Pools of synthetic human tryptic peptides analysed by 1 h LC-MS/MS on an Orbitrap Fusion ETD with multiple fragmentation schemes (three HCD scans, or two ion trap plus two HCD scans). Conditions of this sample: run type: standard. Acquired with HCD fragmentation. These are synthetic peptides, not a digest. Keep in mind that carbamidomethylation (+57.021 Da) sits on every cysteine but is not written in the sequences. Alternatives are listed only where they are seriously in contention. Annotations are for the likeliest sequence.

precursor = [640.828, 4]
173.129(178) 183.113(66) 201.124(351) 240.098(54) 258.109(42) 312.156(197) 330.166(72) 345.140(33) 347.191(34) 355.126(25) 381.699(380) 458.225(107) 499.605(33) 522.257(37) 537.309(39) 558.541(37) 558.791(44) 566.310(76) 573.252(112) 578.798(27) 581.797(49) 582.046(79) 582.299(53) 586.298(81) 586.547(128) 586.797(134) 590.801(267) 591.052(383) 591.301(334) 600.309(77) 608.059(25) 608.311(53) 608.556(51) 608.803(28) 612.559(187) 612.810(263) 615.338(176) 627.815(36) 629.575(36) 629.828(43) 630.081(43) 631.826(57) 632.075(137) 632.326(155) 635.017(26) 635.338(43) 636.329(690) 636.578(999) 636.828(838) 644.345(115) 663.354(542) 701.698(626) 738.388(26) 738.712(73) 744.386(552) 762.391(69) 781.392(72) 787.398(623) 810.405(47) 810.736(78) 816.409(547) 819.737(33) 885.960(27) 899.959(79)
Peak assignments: 608.311 y5 | 762.391 y7 | 381.699 y7++ | 522.257 y10++ | 578.798 y11++ | 635.338 y12++ | 499.605 y14+++ | 566.310 y16+++ | 615.338 y17+++ | 644.345 y18+++ | 663.354 y19+++ | 701.698 y20+++ | 744.386 y21+++ | 558.541 y21++++ | 787.398 y22+++ | 590.801 y22++++ | 816.409 y23+++ | 612.559 y23++++ | 201.124 b2 | 330.166 b3 | 458.225 b4 | 573.252 b5 | 899.959 b17++ | 600.309 b17+++ | 183.113 b2-H2O | 312.156 b3-H2O | 173.129 a2 | 636.329 p-H2O++++ | 636.578 p-NH3++++ | 240.098 internal EQ-H2O | 258.109 internal EQ | 345.140 internal SEQ | 558.791 y21++++ M+1 | 591.052 y22++++ M+1 | 591.301 y22++++ M+2 | 612.810 y23++++ M+1 | 636.828 p-NH3++++ M+1
Rank 1: LSEQDGSFSLARILSGHPGFTNAR (0.99)
Elemental formula: C111H174N34O36 | Calculated monoisotopic mass: 2559.2830 Da | Bonds covered: 14 of 23 | Measured neutral mass: 2559.283 Da | Stretches of unproven order: S9-L10, A11-R12, S15-H17, P18-G19, F20-R24